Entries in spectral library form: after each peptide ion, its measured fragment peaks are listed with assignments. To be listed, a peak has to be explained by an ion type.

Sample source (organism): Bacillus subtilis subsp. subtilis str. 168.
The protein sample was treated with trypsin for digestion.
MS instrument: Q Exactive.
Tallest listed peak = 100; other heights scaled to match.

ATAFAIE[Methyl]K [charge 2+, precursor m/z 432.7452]
120.08 35 imm. F
129.10 18 y1-H2O
130.09 14 y1-NH3
145.10 100 a2
147.11 19 y1
155.08 54 b2-H2O
173.09 52 b2
191.12 20 int AF-CO
219.11 29 int AF
226.12 22 b3-H2O
257.15 6 int IE[Methyl]
272.16 34 y2-H2O
290.15 14 int AFA
290.17 17 y2
332.20 5 int FAI
373.19 3 b4-H2O
391.20 6 b4
403.26 26 y3
474.29 29 y4
621.36 46 y5
692.40 43 y6
Est. probability: 90%

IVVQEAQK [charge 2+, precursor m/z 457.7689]
101.07 3 imm. Q
129.10 16 y1-H2O
130.09 3 y1-NH3
147.11 11 y1
171.15 45 int VV-CO
185.16 100 a2
199.14 10 int VV
200.10 6 int AQ
201.09 3 int EA
213.16 32 b2
228.13 14 int VQ
257.16 5 y2-H2O
258.14 9 y2-NH3
275.17 9 y2
329.15 8 int QEA
346.21 15 y3
357.18 7 int VQE
428.21 6 int VQEA
475.25 12 y4
586.28 7 y5-NH3
603.31 9 y5
702.38 43 y6
801.44 19 y7
Est. probability: 99%

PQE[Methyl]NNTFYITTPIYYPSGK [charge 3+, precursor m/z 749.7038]
120.08 59 imm. F
129.10 24 y1-H2O
130.09 12 y1-NH3
136.08 100 imm. Y
147.11 15 y1
183.15 16 int PI-CO
185.09 7 int PS
211.14 16 int PI
226.12 13 b2
369.18 5 b3
374.21 7 int PIY
388.22 54 y4
551.29 15 y5
714.34 10 y6
845.37 5 b7
924.48 20 y8
1008.45 7 b8
Est. probability: 90%